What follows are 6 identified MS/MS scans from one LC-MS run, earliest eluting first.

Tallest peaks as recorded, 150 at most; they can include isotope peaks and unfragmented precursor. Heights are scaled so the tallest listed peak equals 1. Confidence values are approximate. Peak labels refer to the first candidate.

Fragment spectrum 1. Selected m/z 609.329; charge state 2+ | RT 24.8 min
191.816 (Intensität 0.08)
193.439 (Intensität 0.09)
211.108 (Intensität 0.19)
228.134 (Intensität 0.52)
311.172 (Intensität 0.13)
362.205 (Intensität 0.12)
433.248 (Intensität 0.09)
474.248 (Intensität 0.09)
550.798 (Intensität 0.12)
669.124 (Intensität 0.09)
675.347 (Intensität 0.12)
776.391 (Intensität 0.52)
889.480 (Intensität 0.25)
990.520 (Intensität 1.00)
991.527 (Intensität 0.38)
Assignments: [(362.205, "y3"), (433.248, "y4"), (675.347, "y6"), (776.391, "y7"), (889.480, "y8"), (990.520, "y9"), (228.134, "b2"), (550.798, "y10-H2O++"), (211.108, "b2-NH3"), (311.172, "b3-H2O"), (991.527, "y9 iso1")]
Leading candidate: VQTITNQASQK
Estimated probability: 99%
Other contenders: none found

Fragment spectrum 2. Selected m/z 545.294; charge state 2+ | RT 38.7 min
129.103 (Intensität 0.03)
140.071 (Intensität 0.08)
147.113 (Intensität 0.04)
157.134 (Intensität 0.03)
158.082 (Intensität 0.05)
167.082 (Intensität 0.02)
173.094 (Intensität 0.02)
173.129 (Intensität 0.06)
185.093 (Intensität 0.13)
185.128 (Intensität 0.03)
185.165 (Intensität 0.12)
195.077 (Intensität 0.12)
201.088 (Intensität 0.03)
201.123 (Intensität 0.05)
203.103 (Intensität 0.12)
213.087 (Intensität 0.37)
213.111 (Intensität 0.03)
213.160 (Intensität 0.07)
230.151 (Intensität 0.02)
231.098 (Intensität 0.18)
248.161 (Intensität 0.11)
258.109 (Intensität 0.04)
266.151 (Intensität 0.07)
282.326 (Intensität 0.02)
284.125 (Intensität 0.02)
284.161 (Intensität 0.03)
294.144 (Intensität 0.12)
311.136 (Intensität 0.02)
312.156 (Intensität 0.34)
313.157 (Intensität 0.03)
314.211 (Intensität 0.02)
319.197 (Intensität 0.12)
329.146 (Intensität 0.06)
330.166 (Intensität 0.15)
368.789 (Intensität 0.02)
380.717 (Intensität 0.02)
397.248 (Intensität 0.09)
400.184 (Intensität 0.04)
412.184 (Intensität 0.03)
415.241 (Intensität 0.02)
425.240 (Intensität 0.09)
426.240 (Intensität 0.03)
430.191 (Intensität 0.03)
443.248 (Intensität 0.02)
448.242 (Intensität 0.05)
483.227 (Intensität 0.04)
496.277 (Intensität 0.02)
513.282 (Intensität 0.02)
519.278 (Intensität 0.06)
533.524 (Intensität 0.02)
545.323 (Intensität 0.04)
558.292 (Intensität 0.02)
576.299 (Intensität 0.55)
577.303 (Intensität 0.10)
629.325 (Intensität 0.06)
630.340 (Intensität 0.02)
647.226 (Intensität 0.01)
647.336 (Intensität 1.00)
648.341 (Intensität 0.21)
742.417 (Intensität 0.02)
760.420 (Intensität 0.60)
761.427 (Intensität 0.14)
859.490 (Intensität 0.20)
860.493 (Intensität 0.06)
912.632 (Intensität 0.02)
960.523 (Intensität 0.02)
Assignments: [(147.113, "y1"), (248.161, "y2"), (319.197, "y3"), (448.242, "y4"), (519.278, "y5"), (576.299, "y6"), (647.336, "y7"), (760.420, "y8"), (380.717, "y8++"), (859.490, "y9"), (231.098, "b2"), (330.166, "b3"), (443.248, "b4"), (129.103, "y1-H2O"), (230.151, "y2-H2O"), (558.292, "y6-H2O"), (629.325, "y7-H2O"), (742.417, "y8-H2O"), (213.087, "b2-H2O"), (312.156, "b3-H2O"), (425.240, "b4-H2O"), (496.277, "b5-H2O"), (203.103, "a2"), (157.134, "int(IA-CO)"), (173.094, "int(AT)"), (173.129, "int(TV-CO)"), (185.128, "int(IA)"), (185.165, "int(VI-CO)"), (201.088, "int(AE)"), (201.123, "int(TV)"), (213.160, "int(VI)"), (258.109, "int(GAE)"), (329.146, "int(AGAE)"), (313.157, "b3-H2O iso1"), (426.240, "b4-H2O iso1"), (577.303, "y6 iso1"), (648.341, "y7 iso1"), (761.427, "y8 iso1"), (860.493, "y9 iso1")]
Leading candidate: ETVIAGAEATK
Estimated probability: 99%
Other contenders: none found

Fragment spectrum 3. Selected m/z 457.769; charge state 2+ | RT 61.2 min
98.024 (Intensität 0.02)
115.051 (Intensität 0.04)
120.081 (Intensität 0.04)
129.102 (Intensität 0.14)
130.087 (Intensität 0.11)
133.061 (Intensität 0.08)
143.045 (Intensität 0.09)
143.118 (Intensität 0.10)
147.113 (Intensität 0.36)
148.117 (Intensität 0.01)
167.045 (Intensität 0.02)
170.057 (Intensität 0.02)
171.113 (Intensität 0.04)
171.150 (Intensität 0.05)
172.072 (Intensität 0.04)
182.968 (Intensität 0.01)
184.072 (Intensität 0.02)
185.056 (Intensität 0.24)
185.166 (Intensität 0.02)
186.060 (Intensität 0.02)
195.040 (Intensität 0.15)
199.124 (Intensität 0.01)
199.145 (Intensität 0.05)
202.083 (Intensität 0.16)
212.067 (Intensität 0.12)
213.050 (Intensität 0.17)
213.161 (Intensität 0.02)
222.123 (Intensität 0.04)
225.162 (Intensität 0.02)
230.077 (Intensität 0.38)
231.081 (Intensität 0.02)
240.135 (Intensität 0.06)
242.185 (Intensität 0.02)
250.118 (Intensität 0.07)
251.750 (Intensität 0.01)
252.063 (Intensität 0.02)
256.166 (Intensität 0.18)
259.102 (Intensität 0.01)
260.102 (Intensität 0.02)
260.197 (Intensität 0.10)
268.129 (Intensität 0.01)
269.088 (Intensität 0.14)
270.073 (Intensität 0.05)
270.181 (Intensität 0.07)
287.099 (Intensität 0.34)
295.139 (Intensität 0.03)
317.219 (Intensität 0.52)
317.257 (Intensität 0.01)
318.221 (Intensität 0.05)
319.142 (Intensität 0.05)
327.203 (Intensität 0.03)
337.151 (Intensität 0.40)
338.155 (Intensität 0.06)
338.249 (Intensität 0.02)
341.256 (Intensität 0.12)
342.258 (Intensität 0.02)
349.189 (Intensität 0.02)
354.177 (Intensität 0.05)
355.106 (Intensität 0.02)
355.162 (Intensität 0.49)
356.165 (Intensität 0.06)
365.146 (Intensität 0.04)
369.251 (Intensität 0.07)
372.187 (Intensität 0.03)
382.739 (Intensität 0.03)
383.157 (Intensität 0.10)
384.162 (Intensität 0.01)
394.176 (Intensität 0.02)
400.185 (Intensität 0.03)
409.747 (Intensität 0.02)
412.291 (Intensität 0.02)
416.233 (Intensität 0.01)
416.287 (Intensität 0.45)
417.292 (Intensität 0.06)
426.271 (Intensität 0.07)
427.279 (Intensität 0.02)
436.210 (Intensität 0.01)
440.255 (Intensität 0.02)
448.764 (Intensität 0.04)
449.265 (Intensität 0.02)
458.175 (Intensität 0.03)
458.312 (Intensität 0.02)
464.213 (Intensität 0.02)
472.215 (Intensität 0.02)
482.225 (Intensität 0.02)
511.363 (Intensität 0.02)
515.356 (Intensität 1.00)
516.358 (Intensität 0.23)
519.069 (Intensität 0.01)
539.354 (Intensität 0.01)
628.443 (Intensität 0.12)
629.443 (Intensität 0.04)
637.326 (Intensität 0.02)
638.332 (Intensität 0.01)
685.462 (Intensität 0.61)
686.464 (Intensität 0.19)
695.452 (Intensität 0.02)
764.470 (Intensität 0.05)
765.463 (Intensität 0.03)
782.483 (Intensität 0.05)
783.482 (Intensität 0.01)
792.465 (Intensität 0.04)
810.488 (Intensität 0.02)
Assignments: [(147.113, "y1"), (260.197, "y2"), (317.219, "y3"), (416.287, "y4"), (515.356, "y5"), (628.443, "y6"), (685.462, "y7"), (230.077, "b2"), (287.099, "b3"), (400.185, "b4"), (129.102, "y1-H2O"), (130.087, "y1-NH3"), (242.185, "y2-H2O"), (782.483, "y8-NH3"), (212.067, "b2-H2O"), (213.050, "b2-NH3"), (269.088, "b3-H2O"), (270.073, "b3-NH3"), (383.157, "b4-NH3"), (482.225, "b5-NH3"), (637.326, "b7-H2O"), (202.083, "a2"), (259.102, "a3"), (372.187, "a4"), (448.764, "parent-H2O++"), (143.118, "int(GI-CO)"), (171.113, "int(GI)"), (171.150, "int(VV-CO)"), (172.072, "int(NG)"), (185.166, "int(IV-CO)"), (199.145, "int(VV)"), (213.161, "int(IV)"), (256.166, "int(VVG)"), (270.181, "int(GIV)"), (369.251, "int(GIVV)"), (148.117, "y1 iso1"), (231.081, "b2 iso1"), (318.221, "y3 iso1"), (384.162, "b4-NH3 iso1"), (417.292, "y4 iso1"), (449.265, "parent-H2O++ iso1"), (516.358, "y5 iso1"), (629.443, "y6 iso1"), (638.332, "b7-H2O iso1"), (686.464, "y7 iso1"), (783.482, "y8-NH3 iso1")]
Leading candidate: DNGIVVGIK
Estimated probability: 99%
Other contenders: none found

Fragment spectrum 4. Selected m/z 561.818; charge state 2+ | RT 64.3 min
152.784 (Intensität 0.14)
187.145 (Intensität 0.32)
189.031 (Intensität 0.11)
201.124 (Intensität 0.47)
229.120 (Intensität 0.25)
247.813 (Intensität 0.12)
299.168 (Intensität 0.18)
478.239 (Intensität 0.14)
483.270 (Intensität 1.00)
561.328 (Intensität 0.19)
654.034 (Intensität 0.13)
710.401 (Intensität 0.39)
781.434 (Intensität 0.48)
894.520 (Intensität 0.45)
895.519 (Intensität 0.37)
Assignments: [(483.270, "y5"), (710.401, "y7"), (781.434, "y8"), (894.520, "y9"), (229.120, "b2"), (201.124, "a2"), (895.519, "y9 iso1")]
Leading candidate: EVLANLPGGPR
Estimated probability: 90%
Other contenders: none found

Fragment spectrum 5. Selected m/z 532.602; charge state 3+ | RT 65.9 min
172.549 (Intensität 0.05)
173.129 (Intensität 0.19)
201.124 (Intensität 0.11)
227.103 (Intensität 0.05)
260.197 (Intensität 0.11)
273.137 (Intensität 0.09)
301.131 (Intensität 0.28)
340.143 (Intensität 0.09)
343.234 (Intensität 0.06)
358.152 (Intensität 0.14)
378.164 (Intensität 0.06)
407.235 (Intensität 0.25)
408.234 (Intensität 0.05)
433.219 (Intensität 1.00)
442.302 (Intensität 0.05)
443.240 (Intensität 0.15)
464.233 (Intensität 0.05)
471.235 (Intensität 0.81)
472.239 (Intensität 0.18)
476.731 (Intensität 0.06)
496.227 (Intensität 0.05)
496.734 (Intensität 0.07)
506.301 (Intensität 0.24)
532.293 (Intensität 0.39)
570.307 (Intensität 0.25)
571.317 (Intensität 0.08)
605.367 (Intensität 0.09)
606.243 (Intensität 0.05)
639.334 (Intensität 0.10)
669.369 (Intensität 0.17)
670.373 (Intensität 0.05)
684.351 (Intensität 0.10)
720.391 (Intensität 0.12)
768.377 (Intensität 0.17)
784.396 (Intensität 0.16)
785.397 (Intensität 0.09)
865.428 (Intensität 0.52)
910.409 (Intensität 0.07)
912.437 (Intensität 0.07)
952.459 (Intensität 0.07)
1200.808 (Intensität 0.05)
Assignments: [(260.197, "y2"), (407.235, "y3"), (506.301, "y4"), (669.369, "y5"), (784.396, "y6"), (912.437, "y7"), (301.131, "b2"), (358.152, "b3"), (471.235, "b4"), (570.307, "b5"), (684.351, "b6"), (343.234, "y3-CH4SO"), (442.302, "y4-CH4SO"), (605.367, "y5-CH4SO"), (720.391, "y6-CH4SO"), (639.334, "y11-H2O++"), (340.143, "b3-H2O"), (910.409, "b8-NH3"), (273.137, "a2"), (443.240, "a4"), (408.234, "y3 iso1"), (472.239, "b4 iso1"), (670.373, "y5 iso1"), (785.397, "y6 iso1")]
Leading candidate: HYGIVNQDYVM(+15.99)LK
Estimated probability: 99%
Other contenders: none found

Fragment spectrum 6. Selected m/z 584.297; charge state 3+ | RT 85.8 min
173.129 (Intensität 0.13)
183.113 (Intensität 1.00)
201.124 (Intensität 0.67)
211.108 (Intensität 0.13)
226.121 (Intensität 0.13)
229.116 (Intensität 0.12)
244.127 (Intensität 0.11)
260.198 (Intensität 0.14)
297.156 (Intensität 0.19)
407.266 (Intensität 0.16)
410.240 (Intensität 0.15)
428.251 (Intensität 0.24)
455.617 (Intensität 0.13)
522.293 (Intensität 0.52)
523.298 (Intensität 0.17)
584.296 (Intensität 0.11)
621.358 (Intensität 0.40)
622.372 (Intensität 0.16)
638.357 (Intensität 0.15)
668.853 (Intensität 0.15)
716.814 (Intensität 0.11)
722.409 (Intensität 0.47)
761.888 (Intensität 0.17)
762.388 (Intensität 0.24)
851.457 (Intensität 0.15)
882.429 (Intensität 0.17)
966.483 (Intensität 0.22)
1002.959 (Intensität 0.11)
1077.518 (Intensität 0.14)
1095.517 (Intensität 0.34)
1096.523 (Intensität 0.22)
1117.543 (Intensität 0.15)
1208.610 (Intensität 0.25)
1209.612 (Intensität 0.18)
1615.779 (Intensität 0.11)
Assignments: [(260.198, "y2"), (407.266, "y3"), (522.293, "y4"), (621.358, "y5"), (722.409, "y6"), (851.457, "y7"), (966.483, "y8"), (1095.517, "y9"), (1208.610, "y10"), (668.853, "y11++"), (761.888, "y13++"), (229.116, "b2"), (1077.518, "y9-H2O"), (211.108, "b2-H2O"), (638.357, "b6-H2O"), (882.429, "b8-H2O"), (201.124, "a2"), (584.296, "parent+++"), (244.127, "int(DK)"), (428.251, "int(ADKL)"), (523.298, "y4 iso1"), (762.388, "y13++ iso1"), (1096.523, "y9 iso1"), (1209.612, "y10 iso1")]
Leading candidate: EVADKLEDETVDFIK
Estimated probability: 99%
Other contenders: none found

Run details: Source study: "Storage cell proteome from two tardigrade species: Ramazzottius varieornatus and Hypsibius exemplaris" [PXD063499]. Species in the dataset: Ramazzottius varieornatus and Hypsibius exemplaris. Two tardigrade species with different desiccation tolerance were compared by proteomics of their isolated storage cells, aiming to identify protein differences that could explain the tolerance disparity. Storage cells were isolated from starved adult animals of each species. Storage cells from 100 starved adults per replicate isolated in HBSS, filtered (35 µm), processed with iST kit (lysis, trypsin digestion); nanoLC C18 120 min gradient, Orbitrap Exploris 480 with FAIMS (CV -45/-60), DDA HCD. The sample: material: storage cells; treatment: starved 48 h. Peptides were generated by digestion with trypsin. The peptide ions were fragmented by HCD; the mass spectrometer was Orbitrap Exploris 480.